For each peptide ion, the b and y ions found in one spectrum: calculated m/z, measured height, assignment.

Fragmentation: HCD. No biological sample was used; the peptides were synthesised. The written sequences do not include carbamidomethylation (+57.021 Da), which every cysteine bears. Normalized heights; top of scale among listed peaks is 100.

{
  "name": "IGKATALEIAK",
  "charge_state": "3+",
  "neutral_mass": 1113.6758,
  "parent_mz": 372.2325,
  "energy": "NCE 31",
  "msms": [[147.113, 100, "y1"], [171.113, 17, "b2"], [218.150, 100, "y2"], [299.208, 7, "b3"], [331.234, 54, "y3"], [370.245, 12, "b4"], [460.277, 67, "y4"], [471.293, 11, "b5"], [472.792, 7, "y9 2+"], [501.303, 40, "y10 2+"], [542.330, 85, "b6"], [573.361, 41, "y5"], [644.398, 19, "y6"], [655.414, 8, "b7"], [745.445, 28, "y7"], [784.456, 9, "b8"], [816.483, 63, "y8"]]
}

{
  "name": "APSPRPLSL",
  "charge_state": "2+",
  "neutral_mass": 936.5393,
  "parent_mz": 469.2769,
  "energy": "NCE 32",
  "msms": [[132.102, 16, "y1"], [169.097, 23, "b2"], [219.134, 14, "y2"], [256.129, 7, "b3"], [303.672, 1, "b6 2+"], [341.716, 6, "y6 2+"], [360.214, 1, "b7 2+"], [385.232, 1, "y7 2+"], [403.730, 1, "b8 2+"], [429.271, 4, "y4"], [433.758, 36, "y8 2+"], [509.283, 2, "b5"], [585.372, 4, "y5"], [682.425, 100, "y6"], [719.420, 7, "b7"], [769.457, 100, "y7"], [806.452, 6, "b8"], [866.509, 18, "y8"]]
}

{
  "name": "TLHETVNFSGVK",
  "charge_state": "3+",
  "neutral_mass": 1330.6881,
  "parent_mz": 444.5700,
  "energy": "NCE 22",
  "msms": [[147.113, 9, "y1"], [195.621, 1, "y4 2+"], [215.139, 2, "b2"], [241.124, 1, "b4 2+"], [246.181, 2, "y2"], [269.155, 9, "y5 2+"], [291.648, 10, "b5 2+"], [303.203, 22, "y3"], [326.177, 13, "y6 2+"], [341.182, 7, "b6 2+"], [352.198, 5, "b3"], [390.235, 53, "y4"], [398.203, 12, "b7 2+"], [471.738, 4, "b8 2+"], [481.241, 7, "b4"], [515.254, 1, "b9 2+"], [537.303, 56, "y5"], [559.285, 6, "y10 2+"], [582.288, 56, "b5"], [593.299, 1, "b11 2+"], [615.828, 3, "y11 2+"], [651.346, 100, "y6"], [681.357, 17, "b6"], [750.414, 2, "y7"], [795.400, 19, "b7"], [851.462, 1, "y8"], [942.468, 2, "b8"], [980.505, 1, "y9"], [1086.521, 1, "b10"]]
}

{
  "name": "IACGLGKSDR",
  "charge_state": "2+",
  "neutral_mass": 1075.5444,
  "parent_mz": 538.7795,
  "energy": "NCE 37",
  "msms": [[175.119, 40, "y1"], [185.128, 25, "b2"], [281.651, 4, "y5 2+"], [290.146, 4, "y2"], [338.193, 4, "y6 2+"], [345.159, 8, "b3"], [366.704, 17, "y7 2+"], [377.178, 22, "y3"], [402.181, 9, "b4"], [446.719, 87, "y8 2+"], [482.237, 64, "y9 2+"], [505.273, 13, "y4"], [562.294, 91, "y5"], [675.378, 28, "y6"], [732.400, 100, "y7"], [892.431, 92, "y8"], [902.440, 3, "b9"], [963.468, 49, "y9"]]
}

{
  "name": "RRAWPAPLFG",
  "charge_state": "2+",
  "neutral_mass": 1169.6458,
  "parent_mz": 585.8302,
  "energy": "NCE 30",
  "msms": [[223.108, 66, "y2"], [313.210, 5, "b2"], [334.193, 4, "b5 2+"], [336.192, 2, "y3"], [369.712, 30, "b6 2+"], [384.247, 8, "b3"], [418.238, 42, "b7 2+"], [433.245, 46, "y4"], [474.780, 100, "b8 2+"], [548.314, 69, "b9 2+"], [570.326, 10, "b4"], [601.334, 16, "y6"], [667.379, 3, "b5"], [738.416, 24, "b6"], [787.414, 13, "y7"], [948.553, 16, "b8"]]
}